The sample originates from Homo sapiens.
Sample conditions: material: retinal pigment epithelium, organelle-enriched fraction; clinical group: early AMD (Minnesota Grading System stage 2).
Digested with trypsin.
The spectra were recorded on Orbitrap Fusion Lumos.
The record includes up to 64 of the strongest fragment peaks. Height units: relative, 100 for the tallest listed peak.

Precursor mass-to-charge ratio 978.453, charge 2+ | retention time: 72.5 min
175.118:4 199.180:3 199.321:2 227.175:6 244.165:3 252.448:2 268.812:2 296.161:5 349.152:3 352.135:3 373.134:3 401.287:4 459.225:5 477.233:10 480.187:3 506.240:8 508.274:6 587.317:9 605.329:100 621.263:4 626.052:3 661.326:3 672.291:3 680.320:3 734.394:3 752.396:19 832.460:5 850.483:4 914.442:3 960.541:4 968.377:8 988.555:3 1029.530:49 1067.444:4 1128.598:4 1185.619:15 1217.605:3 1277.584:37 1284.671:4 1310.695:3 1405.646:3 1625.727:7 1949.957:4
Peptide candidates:
1) KAMGYQPLVTMDDAMER (99%)
PTMs: none; Chemical formula: C82H134N22O27S3; Matched intensity: 21%; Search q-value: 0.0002; Species: Homo sapiens; Measured neutral mass: 1954.891 Da; Order taken from the database: K1-M3, G4-Y5, P7-L8, T10-D12, A14-E16
Interpreted peaks:
y11 1277.584
y8 968.377
y4 506.240
y14 1625.727
y1 175.118
y5 621.263
y9 1067.444
internal GYQ 349.152
y12 1405.646
internal MGYQ 480.187
Probable second peptide in the scan: AVQEDEVGVPGSNSADLLR (2+), giving y3 401.287, y10 1029.530, y11 1128.598, y12 1185.619